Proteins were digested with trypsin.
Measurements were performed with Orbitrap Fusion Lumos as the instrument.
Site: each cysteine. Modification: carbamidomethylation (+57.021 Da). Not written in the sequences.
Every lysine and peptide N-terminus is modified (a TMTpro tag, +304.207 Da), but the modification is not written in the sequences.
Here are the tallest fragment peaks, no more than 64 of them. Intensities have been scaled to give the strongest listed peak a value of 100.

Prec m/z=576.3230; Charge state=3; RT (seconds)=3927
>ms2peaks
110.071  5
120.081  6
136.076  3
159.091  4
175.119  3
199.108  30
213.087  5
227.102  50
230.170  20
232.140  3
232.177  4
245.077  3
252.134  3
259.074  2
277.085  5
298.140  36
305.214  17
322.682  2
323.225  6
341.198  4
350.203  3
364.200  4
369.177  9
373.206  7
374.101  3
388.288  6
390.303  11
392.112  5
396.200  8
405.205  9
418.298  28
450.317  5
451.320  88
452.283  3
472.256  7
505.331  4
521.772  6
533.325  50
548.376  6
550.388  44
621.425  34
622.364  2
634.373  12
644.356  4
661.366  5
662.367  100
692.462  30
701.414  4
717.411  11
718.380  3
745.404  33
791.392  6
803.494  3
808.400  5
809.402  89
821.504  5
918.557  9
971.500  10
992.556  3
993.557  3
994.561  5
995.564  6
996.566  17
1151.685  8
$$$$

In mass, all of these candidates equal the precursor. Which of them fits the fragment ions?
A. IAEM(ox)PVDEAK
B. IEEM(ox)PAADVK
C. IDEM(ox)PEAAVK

Answer: C (IDEM(ox)PEAAVK). Matches among the b and y ions: 2 for A, 3 for B and 10 for C.

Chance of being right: 0.99
Peak annotations: b3 at 662.367, b4 at 809.402, y1 at 451.320, b2 at 533.325, internal PE at 227.102, y2 at 550.388, internal PEA at 298.140, y3 at 621.425, b4-CH4SO at 745.404, internal PE-CO at 199.108, y4 at 692.462, b1 at 418.298, tag ion at 305.214, a3 at 634.373, a1 at 390.303, b6-CH4SO at 971.500, internal PEAA at 369.177, y6 at 918.557, b4-H2O at 791.392, internal EM(ox) at 277.085, y5 at 821.504, internal DEM(ox) at 392.112, b3-H2O at 644.356, a2 at 505.331, internal DEM(ox)-H2O at 374.101, y5-H2O at 803.494, internal DE at 245.077, internal EM(ox)-H2O at 259.074